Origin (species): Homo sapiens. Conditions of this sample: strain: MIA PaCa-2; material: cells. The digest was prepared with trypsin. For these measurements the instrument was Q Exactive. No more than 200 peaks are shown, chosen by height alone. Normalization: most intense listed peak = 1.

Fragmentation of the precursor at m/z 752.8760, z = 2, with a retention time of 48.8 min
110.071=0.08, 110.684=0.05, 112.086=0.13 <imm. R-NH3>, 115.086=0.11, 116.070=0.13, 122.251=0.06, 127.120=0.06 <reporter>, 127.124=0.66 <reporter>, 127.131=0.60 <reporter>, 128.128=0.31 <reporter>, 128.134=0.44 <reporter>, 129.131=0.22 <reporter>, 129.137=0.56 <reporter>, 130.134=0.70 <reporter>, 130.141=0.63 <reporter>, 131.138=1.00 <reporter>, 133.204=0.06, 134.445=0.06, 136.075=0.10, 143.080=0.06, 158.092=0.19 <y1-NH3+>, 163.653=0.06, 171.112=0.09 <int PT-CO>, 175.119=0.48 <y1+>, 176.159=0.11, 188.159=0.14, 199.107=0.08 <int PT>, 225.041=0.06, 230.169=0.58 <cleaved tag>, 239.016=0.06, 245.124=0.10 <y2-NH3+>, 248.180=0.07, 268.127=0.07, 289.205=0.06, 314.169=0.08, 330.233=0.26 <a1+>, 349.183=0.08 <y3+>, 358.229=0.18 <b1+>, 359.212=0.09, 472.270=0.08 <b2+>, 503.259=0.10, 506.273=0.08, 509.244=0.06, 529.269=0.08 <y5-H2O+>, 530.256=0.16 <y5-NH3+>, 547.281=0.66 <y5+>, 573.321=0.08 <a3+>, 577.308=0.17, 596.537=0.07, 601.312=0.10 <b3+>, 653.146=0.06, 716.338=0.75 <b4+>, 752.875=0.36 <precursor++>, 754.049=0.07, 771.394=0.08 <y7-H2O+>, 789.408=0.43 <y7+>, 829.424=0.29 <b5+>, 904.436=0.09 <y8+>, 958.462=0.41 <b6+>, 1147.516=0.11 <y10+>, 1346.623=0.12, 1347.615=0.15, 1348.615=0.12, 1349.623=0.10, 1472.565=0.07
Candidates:
1. [TMT6plex]-QNEDIEPTSSR (prob. 99%)
PTMs: a TMT 6/10/11-plex tag on the N-terminus | Error: +0.4 ppm | Backbone bonds with an ion: 8 of 10 | From protein: WD repeat-containing protein 70 (WDR70, Q9NW82) | Position in protein: 76-86 | Taxon: Homo sapiens | Measured neutral mass: 1503.737 Da